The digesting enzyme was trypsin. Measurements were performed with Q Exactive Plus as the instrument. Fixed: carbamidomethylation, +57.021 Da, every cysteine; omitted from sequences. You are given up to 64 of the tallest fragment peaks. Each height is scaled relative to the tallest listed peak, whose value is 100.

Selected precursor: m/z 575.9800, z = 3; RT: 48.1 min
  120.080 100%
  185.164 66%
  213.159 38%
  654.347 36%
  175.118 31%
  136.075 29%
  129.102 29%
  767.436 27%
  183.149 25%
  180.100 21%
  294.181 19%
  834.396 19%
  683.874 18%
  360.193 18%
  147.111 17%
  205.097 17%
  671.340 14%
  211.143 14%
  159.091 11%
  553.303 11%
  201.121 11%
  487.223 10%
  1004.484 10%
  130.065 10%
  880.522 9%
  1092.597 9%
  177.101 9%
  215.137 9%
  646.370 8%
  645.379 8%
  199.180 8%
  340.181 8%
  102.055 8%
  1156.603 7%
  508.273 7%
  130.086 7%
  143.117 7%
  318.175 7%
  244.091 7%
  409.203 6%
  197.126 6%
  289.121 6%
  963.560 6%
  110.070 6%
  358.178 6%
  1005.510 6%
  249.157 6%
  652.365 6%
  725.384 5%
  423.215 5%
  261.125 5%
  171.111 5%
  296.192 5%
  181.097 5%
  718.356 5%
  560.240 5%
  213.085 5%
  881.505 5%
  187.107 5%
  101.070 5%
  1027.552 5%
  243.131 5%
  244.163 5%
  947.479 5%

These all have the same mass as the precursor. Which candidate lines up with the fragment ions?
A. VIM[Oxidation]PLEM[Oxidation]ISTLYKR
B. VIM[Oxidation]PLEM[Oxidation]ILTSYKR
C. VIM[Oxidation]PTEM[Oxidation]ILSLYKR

Choice B (VIM[Oxidation]PLEM[Oxidation]ILTSYKR).

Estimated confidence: near certain
Explained peaks: imm. E 102.055; imm. Y 136.075; y1+ 175.118; a2+ 185.164; b2+ 213.159; int IM[Oxidation]P 358.178; b3+ 360.193; int M[Oxidation]PLE 487.223; y4+ 553.303; y5+ 654.347; y11++ 683.874; y6+ 767.436; y7+ 880.522; y8-CH4SO+ 963.560; y8+ 1027.552; y9-CH4SO+ 1092.597; y9+ 1156.603
Likely co-fragmented peptide: FGLYYVDFK/2 at m/z 576.29, with y1+ 147.111; b2+ 205.097; y2+ 294.181; y3+ 409.203; y4+ 508.273; y5+ 671.340; y6+ 834.396; y7+ 947.479